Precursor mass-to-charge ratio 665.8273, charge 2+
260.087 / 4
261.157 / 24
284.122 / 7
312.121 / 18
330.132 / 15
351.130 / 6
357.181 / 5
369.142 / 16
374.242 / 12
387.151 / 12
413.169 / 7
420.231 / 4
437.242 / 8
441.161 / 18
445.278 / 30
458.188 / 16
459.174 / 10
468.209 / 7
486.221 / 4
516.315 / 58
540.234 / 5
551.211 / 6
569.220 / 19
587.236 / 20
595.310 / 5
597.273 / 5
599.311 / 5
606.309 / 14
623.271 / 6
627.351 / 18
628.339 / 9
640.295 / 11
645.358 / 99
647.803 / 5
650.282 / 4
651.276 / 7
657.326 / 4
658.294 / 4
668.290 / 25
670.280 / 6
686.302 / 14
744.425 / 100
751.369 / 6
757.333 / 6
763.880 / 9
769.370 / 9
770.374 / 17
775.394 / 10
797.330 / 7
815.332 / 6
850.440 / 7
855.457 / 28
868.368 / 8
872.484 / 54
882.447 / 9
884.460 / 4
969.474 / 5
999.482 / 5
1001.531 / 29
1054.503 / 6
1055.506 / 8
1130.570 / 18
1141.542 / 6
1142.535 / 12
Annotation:
* 261.157 = y(2)
* 374.242 = y(3)
* 445.278 = y(4)
* 516.315 = y(5)
* 645.358 = y(6)
* 744.425 = y(7)
* 872.484 = y(8)
* 1001.531 = y(9)
* 1130.570 = y(10)
* 330.132 = b(3)
* 459.174 = b(4)
* 587.236 = b(5)
* 686.302 = b(6)
* 627.351 = y(6)-H2O
* 628.339 = y(6)-NH3
* 855.457 = y(8)-NH3
* 312.121 = b(3)-H2O
* 441.161 = b(4)-H2O
* 569.220 = b(5)-H2O
* 668.290 = b(6)-H2O
* 797.330 = b(7)-H2O
* 868.368 = b(8)-H2O
* 357.181 = EQV internal
* 369.142 = EEQ-H2O internal
* 387.151 = EEQ internal
* 458.188 = AEEQ internal
* 486.221 = EEQV internal
Sequence: EAEEQVEAALNK
Match confidence: high, 99%
Alternatives: n/a
Modifications: none; Theoretical neutral mass: 1329.6412 Da; Backbone bonds with an ion: 9 of 11

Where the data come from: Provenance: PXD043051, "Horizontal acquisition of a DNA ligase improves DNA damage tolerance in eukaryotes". The material is from Adineta vaga. Recorded for this sample: material: whole animal soluble protein extract. Proteins were cut into peptides with trypsin. The mass spectrometer was timsTOF Pro.